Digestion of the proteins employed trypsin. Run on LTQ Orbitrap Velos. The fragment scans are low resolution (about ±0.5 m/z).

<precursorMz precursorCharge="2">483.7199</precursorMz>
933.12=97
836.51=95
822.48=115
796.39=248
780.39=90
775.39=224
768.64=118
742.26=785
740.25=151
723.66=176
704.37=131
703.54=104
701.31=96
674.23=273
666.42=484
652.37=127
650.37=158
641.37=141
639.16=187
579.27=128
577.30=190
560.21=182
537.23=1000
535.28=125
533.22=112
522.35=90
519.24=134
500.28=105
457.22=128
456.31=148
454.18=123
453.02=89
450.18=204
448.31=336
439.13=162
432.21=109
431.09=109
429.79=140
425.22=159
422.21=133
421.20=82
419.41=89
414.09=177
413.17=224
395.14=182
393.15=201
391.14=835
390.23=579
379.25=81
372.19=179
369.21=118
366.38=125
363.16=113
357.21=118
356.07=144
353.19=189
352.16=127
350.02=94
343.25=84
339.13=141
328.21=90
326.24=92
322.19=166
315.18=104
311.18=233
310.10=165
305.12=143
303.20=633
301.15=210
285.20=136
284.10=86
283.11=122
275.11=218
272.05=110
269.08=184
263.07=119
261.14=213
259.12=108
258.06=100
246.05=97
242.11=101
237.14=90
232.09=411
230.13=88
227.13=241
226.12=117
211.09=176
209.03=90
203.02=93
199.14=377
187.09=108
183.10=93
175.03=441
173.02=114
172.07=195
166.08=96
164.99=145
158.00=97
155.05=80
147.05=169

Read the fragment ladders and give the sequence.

The 2+ precursor ion, m/z 483.7199, has neutral mass 965.425 Da.

y series, C-terminal residue first, counted from water plus a proton (19.018):
y1 175.03: +156.01 = R
y2 232.09: +57.06 = G
y3 303.20: +71.11 = A
y4 390.23: +87.03 = S
y5 537.23: +147.00 = F
y6 666.42: +129.19 = E
Difference between MH+ and the last y ion: 300.01 = perhaps H + Y, or N + W (order unknown)

b series (read from the N-terminus; start 1.007, a proton):
b2 172.07: +171.06 = perhaps G + N (order unknown)
b3 301.15: +129.08 = E
b5 577.30: +276.15 = perhaps E + F, or E + M(+15.99), or L/I + Y (order unknown)

Reading, N- to C-terminus: <171.06>EEFSAGR (unresolved stretches are given as masses).

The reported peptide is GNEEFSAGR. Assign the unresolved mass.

Gap 171.06 -> GN (171.064)
The peptide's calculated mass is 965.420 Da.

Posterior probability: 99%
Peak labels:
175.03  y1
232.09  y2
303.20  y3
390.23  y4
537.23  y5
666.42  y6
172.07  b2
301.15  b3
577.30  b5
285.20  y3-H2O
155.05  b2-NH3
283.11  b3-H2O
413.17  b4-NH3
560.21  b5-NH3